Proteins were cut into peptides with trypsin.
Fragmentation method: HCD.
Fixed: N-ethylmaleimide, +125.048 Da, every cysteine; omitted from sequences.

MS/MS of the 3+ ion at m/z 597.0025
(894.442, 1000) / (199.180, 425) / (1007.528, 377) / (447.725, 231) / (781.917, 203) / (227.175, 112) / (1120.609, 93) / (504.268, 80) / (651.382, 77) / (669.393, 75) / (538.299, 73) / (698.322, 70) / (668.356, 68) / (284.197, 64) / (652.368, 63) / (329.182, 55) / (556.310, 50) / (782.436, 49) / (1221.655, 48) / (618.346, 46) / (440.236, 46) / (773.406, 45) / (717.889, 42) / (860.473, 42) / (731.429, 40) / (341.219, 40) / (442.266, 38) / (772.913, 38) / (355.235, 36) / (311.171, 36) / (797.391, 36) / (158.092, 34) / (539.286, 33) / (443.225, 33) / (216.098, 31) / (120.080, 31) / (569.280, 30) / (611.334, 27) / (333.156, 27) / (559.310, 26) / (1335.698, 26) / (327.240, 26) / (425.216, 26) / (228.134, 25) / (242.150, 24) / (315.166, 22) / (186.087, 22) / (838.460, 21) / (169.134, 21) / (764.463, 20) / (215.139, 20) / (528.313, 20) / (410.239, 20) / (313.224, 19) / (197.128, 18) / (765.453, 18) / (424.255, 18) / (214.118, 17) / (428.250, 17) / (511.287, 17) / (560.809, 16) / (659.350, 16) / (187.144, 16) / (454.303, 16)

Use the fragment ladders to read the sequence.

The neutral mass of the precursor (m/z 597.0025, 3+) is 1787.986 Da.

With water plus a proton (19.018) as the starting point, the y ladder from the C-terminus reads:
y? 440.236: +421.218 = a stretch of undetermined residues
y? 569.280: +129.044 = E
y? 698.322: +129.042 = E
y? 797.391: +99.069 = V
y? 894.442: +97.051 = P
y? 1007.528: +113.086 = L/I
y? 1120.609: +113.081 = L/I
y? 1221.655: +101.046 = T
y? 1335.698: +114.043 = N
The last y ion falls 453.29 short of MH+, which corresponds to a stretch of undetermined residues

The b ions, taken from the N-terminus, build up from a proton (1.007):
b2 227.175: +226.168 = tentatively L/I + L/I
b3 284.197: +57.022 = G
b4 355.235: +71.038 = A
b5 454.303: +99.068 = V
b7 669.393: +215.090 = a gap, perhaps N + T, or Q + S

Partial sequence: [226.168]GAVNTLLPVEE[421.218]. L is written for L/I.

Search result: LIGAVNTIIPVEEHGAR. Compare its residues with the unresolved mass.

226.168 Da is LI, whose residues add up to 226.168.
421.218 Da is HGAR, whose residues add up to 421.219.
Total: 1787.989 Da calculated, 1787.986 Da from the precursor.

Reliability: high
Fragment annotation:
158.092	y1-NH3
169.134	internal PV-CO
187.144	internal TI-CO
197.128	internal PV
199.180	a2
214.118	internal VN
215.139	internal TI
216.098	internal NT
227.175	b2
228.134	internal GAV
242.150	internal IGA
284.197	b3
311.171	internal NTI-H2O
315.166	internal VNT
327.240	a4
329.182	internal NTI
341.219	internal IGAV
355.235	b4
428.250	internal VNTI
440.236	y4
442.266	internal NTII
447.725	y8 2+
454.303	b5
504.268	y9 2+
559.310	y16 3+
560.809	y10 2+
569.280	y5
611.334	y11 2+
651.382	b7-H2O
652.368	b7-NH3
659.350	y12-H2O 2+
668.356	y12 2+
669.393	b7
698.322	y6
717.889	y13 2+
764.463	b8-H2O
765.453	b8-NH3
772.913	y15-H2O 2+
773.406	y15-NH3 2+
781.917	y15 2+
797.391	y7
838.460	y16 2+
894.442	y8
1007.528	y9
1120.609	y10
1221.655	y11
1335.698	y12